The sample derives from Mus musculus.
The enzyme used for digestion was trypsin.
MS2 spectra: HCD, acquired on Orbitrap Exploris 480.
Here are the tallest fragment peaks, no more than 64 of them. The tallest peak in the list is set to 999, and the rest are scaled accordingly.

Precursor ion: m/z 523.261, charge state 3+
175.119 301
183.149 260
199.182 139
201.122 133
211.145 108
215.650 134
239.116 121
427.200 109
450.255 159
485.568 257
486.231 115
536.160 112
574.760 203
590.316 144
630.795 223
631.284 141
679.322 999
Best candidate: LPPLNDEDEDVRR
Confidence: 90%
Calculated monoisotopic mass: 1566.7638 Da
Explained intensity: 62%
Bond coverage: 5 of 12
Taxon: Mus musculus
Measured neutral mass: 1566.761 Da
Ions assigned:
175.119 301 y1
183.149 260 a2
199.182 139 ?
201.122 133 ?
211.145 108 b2
215.650 134 y3^2
239.116 121 ?
427.200 109 ?
450.255 159 ?
485.568 257 y12^3
486.231 115 ?
536.160 112 ?
574.760 203 ?
590.316 144 ?
630.795 223 y10^2
631.284 141 ?
679.322 999 y11^2